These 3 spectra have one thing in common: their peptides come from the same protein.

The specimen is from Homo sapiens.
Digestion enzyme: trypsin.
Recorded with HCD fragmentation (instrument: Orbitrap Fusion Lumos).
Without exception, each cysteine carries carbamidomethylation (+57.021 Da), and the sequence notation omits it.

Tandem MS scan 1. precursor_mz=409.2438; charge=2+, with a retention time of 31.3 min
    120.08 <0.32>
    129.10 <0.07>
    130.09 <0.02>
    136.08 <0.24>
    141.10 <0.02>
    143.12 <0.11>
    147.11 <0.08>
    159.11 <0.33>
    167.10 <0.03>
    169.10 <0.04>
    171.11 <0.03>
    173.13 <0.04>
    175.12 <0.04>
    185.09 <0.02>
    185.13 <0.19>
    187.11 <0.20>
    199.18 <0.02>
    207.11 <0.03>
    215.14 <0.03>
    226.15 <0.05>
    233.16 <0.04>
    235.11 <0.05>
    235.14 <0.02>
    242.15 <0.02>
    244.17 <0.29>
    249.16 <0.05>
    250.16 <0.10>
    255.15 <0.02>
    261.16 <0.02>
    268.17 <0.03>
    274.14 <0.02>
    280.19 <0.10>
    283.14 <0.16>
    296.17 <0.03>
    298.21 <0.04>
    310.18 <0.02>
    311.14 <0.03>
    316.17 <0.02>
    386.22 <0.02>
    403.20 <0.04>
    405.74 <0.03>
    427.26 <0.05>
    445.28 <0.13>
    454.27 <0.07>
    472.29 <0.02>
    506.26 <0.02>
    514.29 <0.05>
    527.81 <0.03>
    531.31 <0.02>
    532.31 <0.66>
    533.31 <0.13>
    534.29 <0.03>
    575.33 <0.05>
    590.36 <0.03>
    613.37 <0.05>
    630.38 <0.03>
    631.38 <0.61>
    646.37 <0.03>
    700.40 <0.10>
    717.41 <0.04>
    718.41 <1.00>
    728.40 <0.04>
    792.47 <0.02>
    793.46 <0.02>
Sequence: VSVSFIR[Label:13C(6)15N(4)] [high]
Fragment matches:
  120.08 imm(F)
  159.11 a2
  169.10 b2-H2O
  185.13 y1
  187.11 b2
  207.11 int. SF-CO
  233.16 int. FI-CO
  235.11 int. SF
  261.16 int. FI
  268.17 b3-H2O
  274.14 int. SVS
  298.21 y2
  445.28 y3
  532.31 y4
  613.37 y5-H2O
  631.38 y5
  700.40 y6-H2O
  718.41 y6

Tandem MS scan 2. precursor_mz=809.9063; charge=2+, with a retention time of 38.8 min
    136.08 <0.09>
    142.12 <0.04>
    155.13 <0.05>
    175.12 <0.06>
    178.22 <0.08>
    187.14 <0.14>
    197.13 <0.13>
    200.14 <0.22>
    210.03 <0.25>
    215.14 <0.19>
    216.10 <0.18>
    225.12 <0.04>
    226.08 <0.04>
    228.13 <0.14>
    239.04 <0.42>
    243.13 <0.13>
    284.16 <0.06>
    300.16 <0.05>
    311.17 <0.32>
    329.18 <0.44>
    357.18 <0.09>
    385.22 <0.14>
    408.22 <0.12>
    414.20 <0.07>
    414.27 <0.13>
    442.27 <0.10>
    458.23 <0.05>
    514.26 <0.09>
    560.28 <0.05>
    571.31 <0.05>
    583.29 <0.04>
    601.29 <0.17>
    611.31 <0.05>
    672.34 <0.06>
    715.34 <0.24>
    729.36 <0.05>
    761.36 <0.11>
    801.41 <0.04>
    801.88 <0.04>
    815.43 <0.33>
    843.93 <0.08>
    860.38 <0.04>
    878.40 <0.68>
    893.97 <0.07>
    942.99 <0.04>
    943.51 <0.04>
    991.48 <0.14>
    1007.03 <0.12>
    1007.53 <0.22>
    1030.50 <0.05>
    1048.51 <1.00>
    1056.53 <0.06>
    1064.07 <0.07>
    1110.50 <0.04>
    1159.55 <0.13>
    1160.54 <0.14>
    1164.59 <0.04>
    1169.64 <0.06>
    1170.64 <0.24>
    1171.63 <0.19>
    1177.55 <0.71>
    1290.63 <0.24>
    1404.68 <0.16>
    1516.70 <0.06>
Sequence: LTNLEGIYNSETEK[Label:13C(6)15N(2)] [high]
Fragment matches:
  136.08 imm(Y)
  155.13 y1
  187.14 a2
  197.13 b2-H2O
  200.14 int. NL-CO
  215.14 b2
  216.10 int. TN
  225.12 int. LE-H2O
  228.13 int. NL
  243.13 int. LE
  300.16 int. LEG
  311.17 b3-H2O
  329.18 b3
  357.18 int. NLE
  385.22 y3
  414.20 int. NLEG
  414.27 a4
  442.27 b4
  458.23 int. TNLE
  514.26 y4
  571.31 b5
  601.29 y5
  611.31 b6-NH3
  715.34 y6
  860.38 y7-H2O
  878.40 y7
  991.48 y8
  1030.50 y9-H2O
  1048.51 y9
  1159.55 y10-H2O
  1160.54 y10-H2O+i
  1177.55 y10
  1290.63 y11
  1404.68 y12

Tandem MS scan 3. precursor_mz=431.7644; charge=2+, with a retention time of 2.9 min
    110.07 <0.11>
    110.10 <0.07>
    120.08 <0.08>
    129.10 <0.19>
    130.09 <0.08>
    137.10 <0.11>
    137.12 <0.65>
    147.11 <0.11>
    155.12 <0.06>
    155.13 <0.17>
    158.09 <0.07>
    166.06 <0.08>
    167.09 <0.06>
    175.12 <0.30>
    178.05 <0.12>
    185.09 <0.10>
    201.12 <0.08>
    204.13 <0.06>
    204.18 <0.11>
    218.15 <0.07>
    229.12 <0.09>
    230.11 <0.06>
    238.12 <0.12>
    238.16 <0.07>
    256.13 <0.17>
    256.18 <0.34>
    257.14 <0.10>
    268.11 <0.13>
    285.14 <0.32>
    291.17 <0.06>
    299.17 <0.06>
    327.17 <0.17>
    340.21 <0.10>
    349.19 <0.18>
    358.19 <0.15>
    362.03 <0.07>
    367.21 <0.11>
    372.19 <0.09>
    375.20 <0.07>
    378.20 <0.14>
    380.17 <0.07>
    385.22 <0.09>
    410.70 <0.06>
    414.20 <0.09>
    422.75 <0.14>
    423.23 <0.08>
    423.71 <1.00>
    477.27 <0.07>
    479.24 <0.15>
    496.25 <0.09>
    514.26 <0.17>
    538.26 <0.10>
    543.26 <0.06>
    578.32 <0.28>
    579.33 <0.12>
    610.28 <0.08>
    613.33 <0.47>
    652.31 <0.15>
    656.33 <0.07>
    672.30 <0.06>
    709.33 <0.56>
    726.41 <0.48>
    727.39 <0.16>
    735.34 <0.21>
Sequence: K[Label:13C(6)15N(2)]LVEETK[Label:13C(6)15N(2)] [high]
Fragment matches:
  137.12 y1-H2O
  155.13 y1
  238.16 y2-H2O
  256.18 y2
  367.21 y3-H2O
  385.22 y3
  496.25 y4-H2O
  514.26 y4
  613.33 y5
  726.41 y6

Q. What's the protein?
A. Unconventional myosin-Va (MYO5A, Q9Y4I1).